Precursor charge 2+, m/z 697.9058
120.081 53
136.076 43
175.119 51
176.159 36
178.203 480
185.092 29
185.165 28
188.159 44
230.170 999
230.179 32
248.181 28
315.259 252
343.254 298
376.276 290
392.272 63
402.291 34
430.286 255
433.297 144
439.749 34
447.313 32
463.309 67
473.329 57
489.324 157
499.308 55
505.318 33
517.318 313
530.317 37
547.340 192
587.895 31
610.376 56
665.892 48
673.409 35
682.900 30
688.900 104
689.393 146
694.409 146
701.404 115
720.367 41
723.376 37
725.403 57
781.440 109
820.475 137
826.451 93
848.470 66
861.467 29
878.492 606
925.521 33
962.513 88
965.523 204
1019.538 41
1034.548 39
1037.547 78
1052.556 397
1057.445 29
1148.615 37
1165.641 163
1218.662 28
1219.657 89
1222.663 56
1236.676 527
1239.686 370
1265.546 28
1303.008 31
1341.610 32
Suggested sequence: [+229.1629]-LSSPSFNGK[+229.1629], 99%
Mods: a TMT 6/10/11-plex tag on the N-terminus and a TMT 6/10/11-plex tag on K9
Molecular formula: C57[13C]8H105N13[15N]2O18
Theoretical neutral mass: 1393.7971 Da
Precursor mass error: -0.0 ppm
Matched intensity: 65%
Backbone bonds with an ion: 8 of 8
Source protein: Medium-chain acyl-CoA ligase ACSF2, mitochondrial (Acsf2, Q8VCW8)
Order not fixed by the main ion series: none
Identified fragments: {"y1": 376.276, "y2": 433.297, "y3": 547.340, "y4": 694.409, "y5": 781.440, "y6": 878.492, "y6^2+": 439.749, "y7": 965.523, "y8": 1052.556, "b1": 343.254, "b2": 430.286, "b3": 517.318, "b5": 701.404, "b6": 848.470, "b7": 962.513, "b8": 1019.538, "y3-NH3": 530.317, "y6-NH3": 861.467, "y8-H2O": 1034.548, "b3-H2O": 499.308, "a1": 315.259, "a2": 402.291, "a3": 489.324, "a5": 673.409, "a6": 820.475, "p-H2O^2+": 688.900, "p-NH3^2+": 689.393, "internal SP": 185.092, "immonium F": 120.081, "intact tag": 230.170}

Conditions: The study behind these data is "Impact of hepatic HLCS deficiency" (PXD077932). Sample species: Mus musculus. Sample conditions: run type: fraction series; material: liver; genotype: Hlcs floxed; time: 24 h fasted; tmt mix: eGFP-injected control and iCre-injected Hlcs liver knockout; fraction: 10. Peptides were generated by digestion with trypsin. Which instrument and fragmentation? Orbitrap Fusion Lumos and HCD.